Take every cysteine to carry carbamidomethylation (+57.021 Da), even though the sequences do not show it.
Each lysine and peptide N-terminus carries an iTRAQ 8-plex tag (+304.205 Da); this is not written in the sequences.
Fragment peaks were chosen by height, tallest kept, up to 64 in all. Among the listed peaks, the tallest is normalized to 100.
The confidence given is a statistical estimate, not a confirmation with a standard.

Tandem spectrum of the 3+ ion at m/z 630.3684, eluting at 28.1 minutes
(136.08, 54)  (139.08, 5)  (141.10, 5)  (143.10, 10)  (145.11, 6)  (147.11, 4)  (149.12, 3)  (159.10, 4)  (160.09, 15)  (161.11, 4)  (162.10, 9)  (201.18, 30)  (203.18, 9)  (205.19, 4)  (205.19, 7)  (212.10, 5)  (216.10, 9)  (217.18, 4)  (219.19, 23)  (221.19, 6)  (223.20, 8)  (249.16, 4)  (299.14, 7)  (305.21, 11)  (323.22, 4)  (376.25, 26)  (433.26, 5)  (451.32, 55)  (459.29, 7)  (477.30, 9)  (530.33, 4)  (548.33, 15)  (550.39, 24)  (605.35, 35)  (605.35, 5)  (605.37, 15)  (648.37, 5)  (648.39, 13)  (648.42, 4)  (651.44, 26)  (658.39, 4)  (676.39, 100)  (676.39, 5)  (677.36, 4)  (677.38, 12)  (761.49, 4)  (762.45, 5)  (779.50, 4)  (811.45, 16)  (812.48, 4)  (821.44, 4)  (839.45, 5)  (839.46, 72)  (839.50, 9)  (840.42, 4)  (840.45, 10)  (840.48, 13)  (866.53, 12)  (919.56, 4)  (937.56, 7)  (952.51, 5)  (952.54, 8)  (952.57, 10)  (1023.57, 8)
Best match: ATAGAYIASQTVK (secure)
Modified residues: only the fixed ones
Molecular formula: C70[13C]14H141N21[15N]2O25
Monoisotopic mass: 1888.0879 Da
Error: -2.4 ppm
Explained intensity: 47%
Cleavages seen: 12 of 12
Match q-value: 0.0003
Protein match: Proteasome subunit beta type-5 (Psmb5, O55234)
Residues: 79-91
Order not fixed by the main ion series: none
What each peak is:
(136.08, 54)(imm Y)  (139.08, 5)(n/a)  (141.10, 5)(n/a)  (143.10, 10)(n/a)  (145.11, 6)(n/a)  (147.11, 4)(n/a)  (149.12, 3)(n/a)  (159.10, 4)(n/a)  (160.09, 15)(n/a)  (161.11, 4)(n/a)  (162.10, 9)(n/a)  (201.18, 30)(n/a)  (203.18, 9)(n/a)  (205.19, 4)(n/a)  (205.19, 7)(n/a)  (212.10, 5)(n/a)  (216.10, 9)(internal-SQ)  (217.18, 4)(n/a)  (219.19, 23)(n/a)  (221.19, 6)(n/a)  (223.20, 8)(n/a)  (249.16, 4)(n/a)  (299.14, 7)(n/a)  (305.21, 11)(cleaved tag)  (323.22, 4)(n/a)  (376.25, 26)(b1)  (433.26, 5)(n/a)  (451.32, 55)(y1)  (459.29, 7)(b2-H2O)  (477.30, 9)(b2)  (530.33, 4)(b3-H2O)  (548.33, 15)(b3)  (550.39, 24)(y2)  (605.35, 35)(n/a)  (605.35, 5)(b4)  (605.37, 15)(n/a)  (648.37, 5)(n/a)  (648.39, 13)(a5)  (648.42, 4)(n/a)  (651.44, 26)(y3)  (658.39, 4)(b5-H2O)  (676.39, 100)(n/a)  (676.39, 5)(b5)  (677.36, 4)(n/a)  (677.38, 12)(n/a)  (761.49, 4)(y4-H2O)  (762.45, 5)(n/a)  (779.50, 4)(y4)  (811.45, 16)(n/a)  (812.48, 4)(n/a)  (821.44, 4)(b6-H2O)  (839.45, 5)(n/a)  (839.46, 72)(b6)  (839.50, 9)(n/a)  (840.42, 4)(n/a)  (840.45, 10)(n/a)  (840.48, 13)(n/a)  (866.53, 12)(y5)  (919.56, 4)(y6-H2O)  (937.56, 7)(y6)  (952.51, 5)(n/a)  (952.54, 8)(b7)  (952.57, 10)(n/a)  (1023.57, 8)(b8)

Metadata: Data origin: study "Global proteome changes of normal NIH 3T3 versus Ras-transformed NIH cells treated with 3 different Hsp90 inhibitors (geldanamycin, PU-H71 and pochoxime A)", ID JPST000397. The sample was obtained from Mus musculus. An isogenic pair of normal and Ras-transformed NIH-3T3 mouse fibroblasts was used to test how three chemically different Hsp90 inhibitors (geldanamycin, PU-H71, pochoxime A) change the proteome, and whether transformed cells are more sensitive. Cells were treated at IC25 doses or with DMSO for 24 h, and the eight conditions were multiplexed with iTRAQ 8-plex in three biological experiments, each fractionated before LC-MS/MS. Recorded for this sample: material: cultured fibroblast cells; time: 24 h treatment; medium: DMEM with 10% fetal bovine serum; mixed in run: normal NIH-3T3 and Ras-transformed NIH-3T3 cells treated with vehicle (DMSO), geldanamycin, PU-H71 or pochoxime A. The digest was prepared with trypsin. Instrument: TripleTOF 5600.